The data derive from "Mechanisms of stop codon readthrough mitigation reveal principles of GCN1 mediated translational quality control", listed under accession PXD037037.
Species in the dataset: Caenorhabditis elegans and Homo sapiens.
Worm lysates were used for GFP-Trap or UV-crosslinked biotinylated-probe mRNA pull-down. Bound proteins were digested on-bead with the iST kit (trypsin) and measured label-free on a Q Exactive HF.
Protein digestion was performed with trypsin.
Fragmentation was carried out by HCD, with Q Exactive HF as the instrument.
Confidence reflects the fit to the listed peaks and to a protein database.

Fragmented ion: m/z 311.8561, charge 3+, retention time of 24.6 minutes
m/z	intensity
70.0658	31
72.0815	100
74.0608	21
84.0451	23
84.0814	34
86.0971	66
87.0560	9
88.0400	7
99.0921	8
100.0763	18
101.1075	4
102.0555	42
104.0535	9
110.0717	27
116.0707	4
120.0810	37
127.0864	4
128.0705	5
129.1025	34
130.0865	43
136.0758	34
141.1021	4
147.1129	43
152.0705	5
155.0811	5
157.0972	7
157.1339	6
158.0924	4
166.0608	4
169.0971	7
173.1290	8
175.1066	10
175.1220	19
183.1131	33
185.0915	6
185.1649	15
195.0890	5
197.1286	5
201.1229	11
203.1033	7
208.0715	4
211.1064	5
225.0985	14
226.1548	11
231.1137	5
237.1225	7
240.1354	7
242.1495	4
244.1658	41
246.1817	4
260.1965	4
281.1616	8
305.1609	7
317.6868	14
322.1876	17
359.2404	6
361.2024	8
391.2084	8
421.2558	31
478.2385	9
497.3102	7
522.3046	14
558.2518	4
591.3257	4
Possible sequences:
1. VLSHGPVPK (high)
PTMs: none; Formula: C43H72N12O11; Mass error: +2.3 ppm; Share of listed intensity explained: 59%; Bond coverage: 6 of 8; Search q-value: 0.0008; Protein: Bifunctional lysine-specific demethylase and histidyl-hydroxylase NO66 (jmjc-1, O01658); Position in protein: 69-77; Observed mass: 932.546 Da; Residues whose order the peaks leave open: V1-L2, G5-P6
Fragment ions: 72.0815 Imm-V; 86.0971 Imm-L/I; 130.0865 y1-NH3; 147.1129 y1; 244.1658 y2; 129.1025 y1-H2O; 84.0814 Imm-K-NH3; 183.1131 int(LS-H2O); 70.0658 Imm-P; 110.0717 Imm-H; 74.0608 y1++; 185.1649 a2; 317.6868 y6++; 225.0985 int(SH); 201.1229 int(LS); 226.1548 y2-H2O; 361.2024 y7++; 173.1290 int(LS-CO); 391.2084 int(HGPV); 497.3102 y5; 195.0890 int(HG); 155.0811 int(GP); 197.1286 int(PV); 101.1075 Imm-K; 127.0864 int(GP-CO); 591.3257 b6